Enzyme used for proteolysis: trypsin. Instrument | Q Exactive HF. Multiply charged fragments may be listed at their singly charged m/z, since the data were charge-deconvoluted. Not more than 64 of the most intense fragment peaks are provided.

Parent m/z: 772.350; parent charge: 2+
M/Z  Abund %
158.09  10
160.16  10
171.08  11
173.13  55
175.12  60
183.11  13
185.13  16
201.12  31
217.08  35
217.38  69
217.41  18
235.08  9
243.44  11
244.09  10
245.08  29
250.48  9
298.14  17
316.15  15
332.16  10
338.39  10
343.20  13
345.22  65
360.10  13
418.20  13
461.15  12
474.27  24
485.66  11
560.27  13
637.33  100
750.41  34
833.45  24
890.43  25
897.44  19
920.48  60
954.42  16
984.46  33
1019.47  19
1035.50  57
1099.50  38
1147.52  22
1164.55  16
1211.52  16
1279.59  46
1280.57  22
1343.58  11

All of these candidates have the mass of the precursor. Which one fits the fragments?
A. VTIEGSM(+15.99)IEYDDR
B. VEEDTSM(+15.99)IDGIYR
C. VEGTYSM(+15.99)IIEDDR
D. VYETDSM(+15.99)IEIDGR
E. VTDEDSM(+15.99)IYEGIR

It is E, VTDEDSM(+15.99)IYEGIR. Matched b and y ions per candidate: 3 for A, 1 for B, 1 for C, 1 for D and 11 for E.

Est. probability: 0.99
Fragment matches: {"175.12": "y1", "345.22": "y3", "474.27": "y4", "637.33": "y5", "750.41": "y6", "897.44": "y7", "984.46": "y8", "1099.50": "y9", "1343.58": "y11", "201.12": "b2", "316.15": "b3", "158.09": "y1-NH3", "833.45": "y7-CH4SO", "920.48": "y8-CH4SO", "1164.55": "y10-CH4SO", "1211.52": "y10-NH3", "183.11": "b2-H2O", "298.14": "b3-H2O", "173.13": "a2", "217.08": "TD internal", "235.08": "SM(+15.99) internal", "245.08": "DE internal", "360.10": "DED internal"}